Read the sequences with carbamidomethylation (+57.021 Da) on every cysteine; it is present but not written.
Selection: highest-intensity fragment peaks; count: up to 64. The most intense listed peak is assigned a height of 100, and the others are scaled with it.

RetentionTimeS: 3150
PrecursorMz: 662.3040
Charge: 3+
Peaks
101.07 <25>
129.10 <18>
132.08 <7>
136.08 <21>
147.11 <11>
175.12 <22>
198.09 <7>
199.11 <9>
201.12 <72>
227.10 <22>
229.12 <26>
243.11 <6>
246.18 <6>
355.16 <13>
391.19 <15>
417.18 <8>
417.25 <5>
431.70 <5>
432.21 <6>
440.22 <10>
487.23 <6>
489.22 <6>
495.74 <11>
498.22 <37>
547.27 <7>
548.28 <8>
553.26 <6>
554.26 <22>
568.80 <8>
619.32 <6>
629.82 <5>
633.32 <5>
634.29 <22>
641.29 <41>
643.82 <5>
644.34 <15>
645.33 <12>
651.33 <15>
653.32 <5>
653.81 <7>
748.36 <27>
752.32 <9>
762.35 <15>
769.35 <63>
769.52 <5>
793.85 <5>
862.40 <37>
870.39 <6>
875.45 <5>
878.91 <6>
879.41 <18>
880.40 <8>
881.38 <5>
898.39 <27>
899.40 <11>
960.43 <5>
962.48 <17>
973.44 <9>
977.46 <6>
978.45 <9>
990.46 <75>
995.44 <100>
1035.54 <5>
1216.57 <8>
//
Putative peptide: DLYRAENQPEQSYSER [high]
PTMs: none
Molecular formula: C83H125N25O32
Theoretical neutral mass: 1983.8922 Da
Matched intensity: 71%
Bond coverage: 12 of 15
Interpreted peaks:
mz,ion
995.44,y8
990.46,b8
201.12,a2
769.35,y6
641.29,y5
498.22,y8++
862.40,b7
898.39,y7
748.36,b6
229.12,b2
101.07,immonium Q
554.26,y4
175.12,y1
227.10,internal PE
136.08,immonium Y
391.19,y3
355.16,internal QPE
495.74,b8++
973.44,b8-NH3
199.11,internal PE-CO
752.32,y6-NH3
548.28,b4
1216.57,b10
487.23,b8-NH3++
553.26,y9-H2O++
243.11,internal NQ
489.22,y8-H2O++
619.32,b5
431.70,b7++

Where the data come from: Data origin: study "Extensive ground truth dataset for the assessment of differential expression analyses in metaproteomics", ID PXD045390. Peptides were generated by digestion with trypsin. Acquisition details: instrument Orbitrap Exploris 480, fragmentation HCD.